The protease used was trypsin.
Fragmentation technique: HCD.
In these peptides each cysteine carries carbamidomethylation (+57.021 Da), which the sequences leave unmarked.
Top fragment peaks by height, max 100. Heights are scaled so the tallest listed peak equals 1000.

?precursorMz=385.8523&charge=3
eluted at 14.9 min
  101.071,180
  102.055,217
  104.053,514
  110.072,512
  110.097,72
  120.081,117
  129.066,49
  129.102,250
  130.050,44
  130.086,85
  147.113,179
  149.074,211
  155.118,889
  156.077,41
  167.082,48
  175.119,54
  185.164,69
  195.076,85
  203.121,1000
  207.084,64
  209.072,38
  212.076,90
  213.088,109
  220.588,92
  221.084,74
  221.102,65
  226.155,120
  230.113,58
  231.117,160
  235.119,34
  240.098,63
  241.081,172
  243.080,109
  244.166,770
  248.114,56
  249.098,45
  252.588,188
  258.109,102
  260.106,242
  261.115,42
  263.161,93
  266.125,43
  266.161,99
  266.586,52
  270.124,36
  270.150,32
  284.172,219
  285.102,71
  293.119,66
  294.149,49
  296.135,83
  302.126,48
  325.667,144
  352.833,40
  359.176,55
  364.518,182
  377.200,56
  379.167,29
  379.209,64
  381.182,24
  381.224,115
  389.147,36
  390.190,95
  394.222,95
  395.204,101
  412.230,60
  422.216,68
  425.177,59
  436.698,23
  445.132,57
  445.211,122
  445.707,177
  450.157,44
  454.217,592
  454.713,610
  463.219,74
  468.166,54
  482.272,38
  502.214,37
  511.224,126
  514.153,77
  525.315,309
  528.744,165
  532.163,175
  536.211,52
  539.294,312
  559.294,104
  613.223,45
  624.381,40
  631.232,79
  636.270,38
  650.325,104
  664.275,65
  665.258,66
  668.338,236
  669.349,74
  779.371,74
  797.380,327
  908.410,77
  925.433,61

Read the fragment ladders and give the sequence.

The 3+ precursor ion, m/z 385.8523, has neutral mass 1154.535 Da.

The y series is read from the C-terminus and starts from water plus a proton (19.018):
y1 147.113: +128.095 = K
y2 244.166: +97.053 = P
y3 381.224: +137.058 = H
y4 482.272: +101.048 = T
y5 539.294: +57.022 = G
y6 668.338: +129.044 = perhaps E
y7 797.380: +129.042 = E
y8 925.433: +128.053 = Q
Difference between MH+ and the last y ion: 230.11 = a gap, perhaps E + T, or M + V

The b series goes from the N-terminus, and its starting value is a proton (1.007):
b2 231.117: +230.110 = a gap, perhaps E + T, or M + V
b3 359.176: +128.059 = Q

Result: (230.110 Da)QE(129.044 Da)GTHPK, incomplete where a mass is shown.

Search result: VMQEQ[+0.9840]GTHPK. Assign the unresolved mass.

230.110 Da is VM, whose residues add up to 230.109.
129.044 Da is Q[+0.9840], whose residues add up to 129.043.
Calculated mass 1154.539 Da; observed 1154.535 Da.

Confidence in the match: 0.90
Interpreted peaks:
101.071,imm. Q
102.055,imm. E
104.053,imm. M
110.072,imm. H
129.102,y1-H2O
130.086,y1-NH3
147.113,y1
203.121,a2
226.155,y2-H2O
230.113,internal QE-CO
231.117,b2
235.119,internal HP
240.098,internal QE-H2O
244.166,y2
258.109,internal QE
260.106,internal MQ
270.150,y5++
296.135,internal GTH
325.667,y6-H2O++
352.833,y9+++
359.176,b3
381.224,y3
389.147,internal MQE
390.190,y7-H2O++
425.177,internal Q[+0.9840]GTH
454.217,y8-H2O++
454.713,y8-NH3++
463.219,y8++
482.272,y4
528.744,y9++
539.294,y5
650.325,y6-H2O
668.338,y6
779.371,y7-H2O
797.380,y7
908.410,y8-NH3
925.433,y8